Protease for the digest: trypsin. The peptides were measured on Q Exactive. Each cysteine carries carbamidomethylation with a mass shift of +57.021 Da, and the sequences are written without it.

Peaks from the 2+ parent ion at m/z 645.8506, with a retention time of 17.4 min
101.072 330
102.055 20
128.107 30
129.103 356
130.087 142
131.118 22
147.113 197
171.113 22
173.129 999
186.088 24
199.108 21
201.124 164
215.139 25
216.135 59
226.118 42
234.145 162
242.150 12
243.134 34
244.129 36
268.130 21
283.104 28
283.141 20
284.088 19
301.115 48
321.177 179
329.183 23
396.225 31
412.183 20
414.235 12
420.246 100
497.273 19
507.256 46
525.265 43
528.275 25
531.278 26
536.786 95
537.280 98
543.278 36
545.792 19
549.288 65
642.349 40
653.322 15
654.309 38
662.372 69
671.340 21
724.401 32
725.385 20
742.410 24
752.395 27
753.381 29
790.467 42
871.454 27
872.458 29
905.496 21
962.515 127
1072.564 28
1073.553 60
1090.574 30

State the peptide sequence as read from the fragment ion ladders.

Precursor (2+) at m/z 645.8506: neutral mass 1289.687 Da.

We read the y series from the C-terminus, starting from water plus a proton (19.018):
y1 147.113: +128.095 = K
y2 234.145: +87.032 = S
y3 321.177: +87.032 = S
y4 420.246: +99.069 = V
y5 549.288: +129.042 = E
y6 662.372: +113.084 = L/I
y7 790.467: +128.095 = K
y8 905.496: +115.029 = D
y9 962.515: +57.019 = G
y10 1090.574: +128.059 = Q
Spacing between the final y ion and MH+: 200.12 = a gap consistent with L/I + S, or T + V

For the b series, read from the N-terminus and start from a proton (1.007):
b2 201.124: +200.117 = a gap consistent with L/I + S, or T + V
b3 329.183: +128.059 = Q
b? 742.410: +413.227 = an unassigned stretch
b? 871.454: +129.044 = E

Result: {200.117}QGDKLEVSSK, incomplete where a mass is shown. Leu and Ile weigh the same, so both are written L.

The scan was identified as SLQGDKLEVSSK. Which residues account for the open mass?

- SL: calculated 200.116, observed 200.117
Peptide mass: 1289.683 Da (calculated).

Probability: 0.99
Marked peaks: 101.072 = imm. Q | 102.055 = imm. E | 129.103 = y1-H2O | 130.087 = y1-NH3 | 147.113 = y1 | 173.129 = a2 | 186.088 = internal-QG | 201.124 = b2 | 215.139 = internal-LE-CO | 216.135 = y2-H2O | 234.145 = y2 | 242.150 = internal-LQ | 243.134 = internal-LE | 244.129 = internal-DK | 301.115 = internal-QGD | 321.177 = y3 | 329.183 = b3 | 414.235 = internal-GDKL | 420.246 = y4 | 531.278 = y5-H2O | 536.786 = y10-H2O++ | 537.280 = y10-NH3++ | 545.792 = y10++ | 549.288 = y5 | 662.372 = y6 | 724.401 = b7-H2O | 725.385 = b7-NH3 | 742.410 = b7 | 790.467 = y7 | 871.454 = b8 | 872.458 = b8 iso1 | 905.496 = y8 | 962.515 = y9 | 1072.564 = y10-H2O | 1073.553 = y10-NH3 | 1090.574 = y10